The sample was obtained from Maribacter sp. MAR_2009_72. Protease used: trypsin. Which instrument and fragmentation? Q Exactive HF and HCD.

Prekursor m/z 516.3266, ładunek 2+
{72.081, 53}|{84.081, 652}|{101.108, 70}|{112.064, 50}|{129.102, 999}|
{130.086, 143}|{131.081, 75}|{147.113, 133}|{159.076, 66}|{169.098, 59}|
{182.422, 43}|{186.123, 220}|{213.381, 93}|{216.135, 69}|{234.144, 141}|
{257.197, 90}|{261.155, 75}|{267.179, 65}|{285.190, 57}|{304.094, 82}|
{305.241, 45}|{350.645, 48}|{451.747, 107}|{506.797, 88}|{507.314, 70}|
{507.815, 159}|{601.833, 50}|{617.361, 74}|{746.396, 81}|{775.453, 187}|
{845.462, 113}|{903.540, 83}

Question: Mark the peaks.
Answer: y1 (147.113), y2 (234.144), y7 (775.453), y8 (903.540), b2 (257.197), y1-H2O (129.102), y1-NH3 (130.086), y2-H2O (216.135), a1 (101.108), parent-H2O(2+) (507.314), parent-NH3(2+) (507.815), imm(V) (72.081), imm(K-NH3) (84.081)

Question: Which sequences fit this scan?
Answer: KKTEVVLSK
Conf.: firm

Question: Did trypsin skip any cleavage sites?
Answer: Missed cleavage count: 2; located after K1 and K2.

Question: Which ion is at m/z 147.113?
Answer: The peak at m/z 147.113 is the ion y1, which here means the last residue (K), charge 1+.

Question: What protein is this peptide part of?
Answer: Chromosome partitioning protein ParA (SAMN05192540_2616, A0A1H4QLZ4, Maribacter dokdonensis), residues 36 to 44.